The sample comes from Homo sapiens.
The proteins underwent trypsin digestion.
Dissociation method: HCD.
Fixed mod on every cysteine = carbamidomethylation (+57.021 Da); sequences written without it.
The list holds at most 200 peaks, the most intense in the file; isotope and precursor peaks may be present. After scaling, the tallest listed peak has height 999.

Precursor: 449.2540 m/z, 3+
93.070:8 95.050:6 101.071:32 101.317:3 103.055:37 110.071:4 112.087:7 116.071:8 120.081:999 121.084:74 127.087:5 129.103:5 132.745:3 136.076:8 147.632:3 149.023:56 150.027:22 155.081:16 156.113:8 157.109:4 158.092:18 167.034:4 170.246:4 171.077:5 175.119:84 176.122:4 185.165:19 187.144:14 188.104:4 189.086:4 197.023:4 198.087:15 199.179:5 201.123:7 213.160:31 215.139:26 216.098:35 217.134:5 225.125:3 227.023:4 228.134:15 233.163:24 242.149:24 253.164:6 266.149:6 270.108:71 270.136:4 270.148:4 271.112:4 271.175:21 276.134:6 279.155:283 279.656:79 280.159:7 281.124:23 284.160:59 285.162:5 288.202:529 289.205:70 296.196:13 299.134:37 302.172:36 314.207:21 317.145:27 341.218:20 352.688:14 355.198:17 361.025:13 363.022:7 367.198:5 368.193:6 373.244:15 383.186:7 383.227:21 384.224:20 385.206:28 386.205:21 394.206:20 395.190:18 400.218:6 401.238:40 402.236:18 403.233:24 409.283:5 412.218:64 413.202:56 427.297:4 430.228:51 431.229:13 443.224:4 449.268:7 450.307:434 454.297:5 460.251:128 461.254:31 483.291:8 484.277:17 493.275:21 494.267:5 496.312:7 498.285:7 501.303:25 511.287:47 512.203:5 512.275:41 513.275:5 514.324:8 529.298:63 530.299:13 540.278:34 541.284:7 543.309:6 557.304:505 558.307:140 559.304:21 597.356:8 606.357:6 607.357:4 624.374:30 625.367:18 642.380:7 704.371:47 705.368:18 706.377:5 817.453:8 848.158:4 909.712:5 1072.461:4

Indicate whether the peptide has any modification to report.
No modification to report.

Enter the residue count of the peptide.
It contains 12 residues.

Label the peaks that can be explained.
  175.119 y1+
  288.202 y2+
  403.233 y3+
  460.251 y4+
  557.304 y5+
  279.155 y5++
  704.371 y6+
  352.688 y6++
  817.453 y7+
  216.098 b2+
  317.145 b3+
  430.228 b4+
  529.298 b5+
  642.380 b6+
  157.109 y1-H2O+
  158.092 y1-NH3+
  271.175 y2-NH3+
  443.224 y4-NH3+
  540.278 y5-NH3+
  270.148 y5-H2O++
  198.087 b2-H2O+
  299.134 b3-H2O+
  412.218 b4-H2O+
  413.202 b4-NH3+
  511.287 b5-H2O+
  512.275 b5-NH3+
  624.374 b6-H2O+
  101.071 a1+
  188.104 a2+
  402.236 a4+
  501.303 a5+
  127.087 int. PG-CO
  155.081 int. PG
  171.077 int. ST-H2O
  185.165 int. LV-CO
  187.144 int. TL-CO
  189.086 int. ST
  213.160 int. LV
  215.139 int. TL
  270.108 int. PGD
  284.160 int. STL-H2O
  296.196 int. TLV-H2O
  302.172 int. STL
  314.207 int. TLV
  401.238 int. STLV
  112.087 immonium R-NH3
  120.081 immonium F
  121.084 immonium F 13C
  176.122 y1+ 13C
  271.112 int. PGD 13C
  279.656 y5++ 13C
  280.159 y5++ 13C2
  285.162 int. STL-H2O 13C
  289.205 y2+ 13C
  431.229 b4+ 13C
  461.254 y4+ 13C
  513.275 b5-NH3+ 13C
  530.299 b5+ 13C
  541.284 y5-NH3+ 13C
  558.307 y5+ 13C
  705.368 y6+ 13C
  706.377 y6+ 13C2

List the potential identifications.
QSTLVLFPGDLR (confident, 99%)

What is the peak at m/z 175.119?
Assignment for m/z 175.119: y1+, i.e. the last residue (R), charge 1+.